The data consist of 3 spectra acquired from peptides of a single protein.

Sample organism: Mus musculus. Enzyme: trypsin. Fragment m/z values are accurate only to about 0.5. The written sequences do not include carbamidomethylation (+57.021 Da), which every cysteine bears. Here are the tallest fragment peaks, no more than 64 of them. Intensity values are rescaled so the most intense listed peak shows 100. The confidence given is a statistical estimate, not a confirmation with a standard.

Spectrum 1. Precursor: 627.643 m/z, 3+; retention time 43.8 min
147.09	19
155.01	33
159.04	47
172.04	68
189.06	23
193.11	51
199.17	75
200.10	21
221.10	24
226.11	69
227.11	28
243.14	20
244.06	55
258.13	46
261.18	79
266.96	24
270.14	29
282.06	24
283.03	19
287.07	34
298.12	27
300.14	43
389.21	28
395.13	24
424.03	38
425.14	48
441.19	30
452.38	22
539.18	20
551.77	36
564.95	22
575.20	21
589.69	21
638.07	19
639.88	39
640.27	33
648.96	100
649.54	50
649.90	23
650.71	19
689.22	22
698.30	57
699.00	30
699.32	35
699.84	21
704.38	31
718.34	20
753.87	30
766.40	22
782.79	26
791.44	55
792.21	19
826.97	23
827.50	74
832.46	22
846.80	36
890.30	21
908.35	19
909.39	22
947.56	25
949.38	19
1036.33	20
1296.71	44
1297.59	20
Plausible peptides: {"GNQWVGYEDKESVKNK": 0.99}
Fragment assignments:
y1: 147.09
b2-NH3: 155.01
immonium W: 159.04
b2: 172.04
y2-H2O: 243.14
y2: 261.18
b3-H2O: 282.06
b3: 300.14
y3: 389.21
y9 2+: 539.18
b10 2+: 589.69
y11 2+: 648.96
y12 2+: 698.30
y6: 704.38
y13 2+: 791.44
y7: 832.46
y8: 947.56
y11: 1296.71
y11 isotope: 1297.59

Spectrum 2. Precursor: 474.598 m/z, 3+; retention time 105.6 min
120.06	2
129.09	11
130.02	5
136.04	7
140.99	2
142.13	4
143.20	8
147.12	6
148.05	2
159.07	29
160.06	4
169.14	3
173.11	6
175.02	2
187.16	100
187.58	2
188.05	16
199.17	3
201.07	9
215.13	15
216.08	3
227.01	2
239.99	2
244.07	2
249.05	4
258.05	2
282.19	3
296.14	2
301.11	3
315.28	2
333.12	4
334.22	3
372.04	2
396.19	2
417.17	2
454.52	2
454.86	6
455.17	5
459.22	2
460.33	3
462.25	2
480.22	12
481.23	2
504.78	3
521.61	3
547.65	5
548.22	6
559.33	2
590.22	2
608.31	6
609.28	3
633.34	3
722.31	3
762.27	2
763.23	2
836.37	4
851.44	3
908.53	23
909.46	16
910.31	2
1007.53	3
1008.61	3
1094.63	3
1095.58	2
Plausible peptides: {"TLLSVGGWKFGEK": 0.99}
Fragment assignments:
immonium F: 120.06
y1-H2O: 129.09
y1: 147.12
immonium W: 159.07
a2: 187.16
b2: 215.13
y3: 333.12
y8 2+: 454.86
y4-H2O: 462.25
y4: 480.22
y4 isotope: 481.23
y5: 608.31
y5 isotope: 609.28
y7: 851.44
y8: 908.53
y8 isotope: 909.46
y9: 1007.53
y10: 1094.63

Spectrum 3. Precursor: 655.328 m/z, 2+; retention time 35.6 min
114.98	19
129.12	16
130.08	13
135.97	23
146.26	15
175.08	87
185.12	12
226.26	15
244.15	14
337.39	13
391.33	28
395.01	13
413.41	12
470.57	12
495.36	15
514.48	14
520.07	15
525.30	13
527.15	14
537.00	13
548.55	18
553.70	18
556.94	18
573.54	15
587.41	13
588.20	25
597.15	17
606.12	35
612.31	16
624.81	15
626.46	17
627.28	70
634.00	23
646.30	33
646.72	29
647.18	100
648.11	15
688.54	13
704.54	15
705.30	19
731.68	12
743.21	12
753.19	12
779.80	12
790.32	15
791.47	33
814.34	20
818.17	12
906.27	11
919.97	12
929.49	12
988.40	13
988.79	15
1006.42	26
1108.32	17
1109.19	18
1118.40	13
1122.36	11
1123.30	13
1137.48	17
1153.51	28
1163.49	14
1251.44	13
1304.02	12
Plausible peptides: {"RFSEIASNTER": 0.99}
Fragment assignments:
a1: 129.12
y1: 175.08
b4: 520.07
y5-H2O: 588.20
y5: 606.12
parent-H2O 2+: 646.30
parent-NH3 2+: 647.18
y7: 790.32
b7: 791.47
y9-H2O or b9-H2O: 988.40
y9 or b9: 1006.42
b10-NH3: 1118.40
y10: 1153.51

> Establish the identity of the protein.
Chitinase-3-like protein 1 (Chi3l1, Q61362).

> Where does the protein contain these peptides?
TLLSVGGWKFGEK (101-113), RFSEIASNTER (114-124), GNQWVGYEDKESVKNK (331-346).

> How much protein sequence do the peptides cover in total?
Covered residues: 40/389 (10%).